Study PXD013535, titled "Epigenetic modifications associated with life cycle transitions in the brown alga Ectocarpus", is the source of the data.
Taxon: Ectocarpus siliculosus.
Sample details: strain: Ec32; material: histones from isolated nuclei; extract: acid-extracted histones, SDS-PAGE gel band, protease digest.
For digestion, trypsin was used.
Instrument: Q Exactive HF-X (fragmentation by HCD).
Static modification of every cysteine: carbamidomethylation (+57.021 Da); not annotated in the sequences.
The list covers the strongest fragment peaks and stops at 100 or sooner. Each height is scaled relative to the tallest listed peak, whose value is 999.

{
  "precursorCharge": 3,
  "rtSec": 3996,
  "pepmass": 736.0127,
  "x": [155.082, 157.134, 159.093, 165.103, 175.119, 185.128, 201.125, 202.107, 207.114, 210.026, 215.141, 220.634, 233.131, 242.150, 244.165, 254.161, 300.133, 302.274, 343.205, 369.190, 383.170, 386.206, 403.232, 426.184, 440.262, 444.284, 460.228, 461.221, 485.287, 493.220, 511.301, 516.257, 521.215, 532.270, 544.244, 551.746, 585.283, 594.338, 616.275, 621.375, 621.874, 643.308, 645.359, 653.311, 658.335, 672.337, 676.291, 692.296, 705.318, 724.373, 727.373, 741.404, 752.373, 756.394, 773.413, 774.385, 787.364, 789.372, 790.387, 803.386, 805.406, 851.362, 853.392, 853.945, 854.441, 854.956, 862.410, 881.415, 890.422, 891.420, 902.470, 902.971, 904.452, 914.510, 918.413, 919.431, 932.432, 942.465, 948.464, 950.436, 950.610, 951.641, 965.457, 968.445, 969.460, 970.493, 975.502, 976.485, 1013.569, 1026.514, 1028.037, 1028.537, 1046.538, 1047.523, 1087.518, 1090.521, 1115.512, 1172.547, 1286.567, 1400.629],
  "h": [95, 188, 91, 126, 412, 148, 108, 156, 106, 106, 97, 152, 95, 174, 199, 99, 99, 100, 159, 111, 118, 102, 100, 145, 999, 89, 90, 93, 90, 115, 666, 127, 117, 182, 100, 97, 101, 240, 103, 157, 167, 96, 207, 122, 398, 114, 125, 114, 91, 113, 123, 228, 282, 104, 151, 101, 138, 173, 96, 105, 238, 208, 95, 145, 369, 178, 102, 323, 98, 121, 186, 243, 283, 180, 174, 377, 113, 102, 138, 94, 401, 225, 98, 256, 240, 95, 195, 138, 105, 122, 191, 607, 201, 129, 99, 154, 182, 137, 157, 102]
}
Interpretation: GGGGATSAGMGDLQAAMQIEQQK (strong)
Mods: none | Molecular formula: C88H148N28O34S2 | Monoisotopic mass: 2205.0154 Da | Error: +0.4 ppm | Explained intensity: 15% | Source protein: Mitochondrial import inner membrane translocase subunit (Tim13, D7FHL9) | Location: 41-63 | Precursor neutral mass: 2205.016 Da | Residues the ladder does not order: G1-A5, T6-G9, M10-Q14, Q21-K23
Annotation: [(300.133, "b5"), (383.170, "b6-18"), (386.206, "y3-17"), (403.232, "y3"), (532.270, "y4"), (616.275, "b9"), (645.359, "y5"), (756.394, "y6-17"), (773.413, "y6"), (787.364, "y14-17^2+"), (904.452, "y7"), (975.502, "y8"), (1028.537, "y9-18"), (1046.538, "y9")]
Likely co-fragmented peptide: AYRDFVESFGNNFM(ox)APPAR [z=3] - y1 175.119, y4 440.262, y5 511.301, b5 653.311, y6 658.335, b6 752.373, y7 805.406, b7 881.415, y10 1090.521, b10 1172.547, b12 1400.629